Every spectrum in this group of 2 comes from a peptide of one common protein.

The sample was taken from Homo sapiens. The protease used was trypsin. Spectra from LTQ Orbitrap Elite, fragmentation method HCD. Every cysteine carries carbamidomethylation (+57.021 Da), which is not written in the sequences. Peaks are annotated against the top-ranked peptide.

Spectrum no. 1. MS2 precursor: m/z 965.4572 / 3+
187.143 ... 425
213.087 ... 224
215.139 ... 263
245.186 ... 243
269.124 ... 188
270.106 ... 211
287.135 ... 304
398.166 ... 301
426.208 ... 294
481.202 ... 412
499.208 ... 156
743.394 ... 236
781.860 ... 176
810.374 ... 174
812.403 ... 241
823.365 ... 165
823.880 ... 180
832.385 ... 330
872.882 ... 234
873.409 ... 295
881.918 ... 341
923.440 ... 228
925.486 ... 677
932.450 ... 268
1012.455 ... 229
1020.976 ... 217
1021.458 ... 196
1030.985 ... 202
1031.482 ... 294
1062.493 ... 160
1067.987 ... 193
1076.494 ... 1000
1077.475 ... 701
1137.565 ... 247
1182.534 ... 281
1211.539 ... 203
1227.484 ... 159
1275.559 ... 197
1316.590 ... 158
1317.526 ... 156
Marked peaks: internal TL-28 187.14 | internal PD 213.09 | internal TL 215.14 | y2 245.19 | internal GQT-18 269.12 | internal PGD 270.11 | internal GQT 287.14 | internal QPDG 398.17 | b4 426.21 | y7 743.39 | b13^2 781.86 | b7 812.40 | b14-17^2 823.88 | b14^2 832.39 | b15-17^2 873.41 | b15^2 881.92 | b16-18^2 923.44 | b8 925.49 | b16^2 932.45 | b17^2 1012.46 | y9 1031.48 | b18^2 1076.49 | b10 1137.57 | b20^2 1182.53 | b23-18^2 1316.59
ID: RPGDVWTLPDQCHTVTCQPDGQTLL
Confidence: 0.99

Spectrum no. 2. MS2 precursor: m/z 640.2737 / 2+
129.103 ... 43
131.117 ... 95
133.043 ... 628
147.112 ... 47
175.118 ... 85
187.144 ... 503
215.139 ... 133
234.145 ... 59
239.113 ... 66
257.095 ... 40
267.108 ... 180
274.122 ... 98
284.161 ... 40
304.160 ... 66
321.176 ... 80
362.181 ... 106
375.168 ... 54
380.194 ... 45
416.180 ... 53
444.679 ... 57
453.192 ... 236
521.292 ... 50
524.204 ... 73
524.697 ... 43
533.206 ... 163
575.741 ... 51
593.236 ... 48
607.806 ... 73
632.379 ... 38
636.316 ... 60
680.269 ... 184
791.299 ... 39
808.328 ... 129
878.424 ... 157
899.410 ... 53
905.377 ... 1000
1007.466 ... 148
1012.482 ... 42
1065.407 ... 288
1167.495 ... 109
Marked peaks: imm. C(cam) 133.04 | y1 175.12 | a2 187.14 | b2 215.14 | internal LC 274.12 | y2 304.16 | b3 375.17 | y3-17 416.18 | y7-17^2 444.68 | y7^2 453.19 | y8-18^2 524.20 | y8-17^2 524.70 | y8^2 533.21 | y4 593.24 | y5 680.27 | y6-17 791.30 | y6 808.33 | y7 905.38 | y8 1065.41
ID: TLCPQSCEER
Confidence: 0.99

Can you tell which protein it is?
von Willebrand factor (VWF, P04275).